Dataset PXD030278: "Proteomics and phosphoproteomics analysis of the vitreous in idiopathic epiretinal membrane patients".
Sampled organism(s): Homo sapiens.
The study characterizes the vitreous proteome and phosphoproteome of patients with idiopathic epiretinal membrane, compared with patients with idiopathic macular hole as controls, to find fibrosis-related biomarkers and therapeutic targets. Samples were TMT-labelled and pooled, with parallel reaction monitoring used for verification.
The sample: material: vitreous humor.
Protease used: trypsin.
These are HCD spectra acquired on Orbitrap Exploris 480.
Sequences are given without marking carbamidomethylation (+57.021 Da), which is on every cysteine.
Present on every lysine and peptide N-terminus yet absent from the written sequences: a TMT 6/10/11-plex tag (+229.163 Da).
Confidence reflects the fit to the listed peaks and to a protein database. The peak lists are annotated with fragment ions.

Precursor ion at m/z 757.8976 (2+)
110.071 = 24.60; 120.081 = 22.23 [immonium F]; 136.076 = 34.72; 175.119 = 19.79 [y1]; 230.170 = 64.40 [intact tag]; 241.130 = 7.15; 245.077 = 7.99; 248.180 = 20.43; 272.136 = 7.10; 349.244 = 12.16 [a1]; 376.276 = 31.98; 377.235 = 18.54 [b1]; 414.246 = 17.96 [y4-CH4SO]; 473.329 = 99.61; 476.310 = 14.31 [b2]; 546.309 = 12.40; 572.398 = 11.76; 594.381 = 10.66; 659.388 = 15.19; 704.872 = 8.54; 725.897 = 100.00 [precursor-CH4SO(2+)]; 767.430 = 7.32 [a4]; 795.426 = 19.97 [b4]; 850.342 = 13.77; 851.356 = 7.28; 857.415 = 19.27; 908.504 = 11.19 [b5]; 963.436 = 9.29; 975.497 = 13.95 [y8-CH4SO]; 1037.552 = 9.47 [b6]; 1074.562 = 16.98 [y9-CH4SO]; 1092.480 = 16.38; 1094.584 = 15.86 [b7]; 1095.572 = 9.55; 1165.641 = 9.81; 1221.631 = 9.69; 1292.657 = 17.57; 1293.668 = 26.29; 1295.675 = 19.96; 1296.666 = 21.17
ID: FVTW(+31.99)IEGVM(+15.99)R
Chance of being right: 0.85
Mods: dioxidation on W4 and oxidation on M9
Molecular formula: C66[13C]4H108N15[15N]O19S
Calculated mass: 1513.7802 Da
Bonds covered: 7 of 9
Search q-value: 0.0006
Organism: Homo sapiens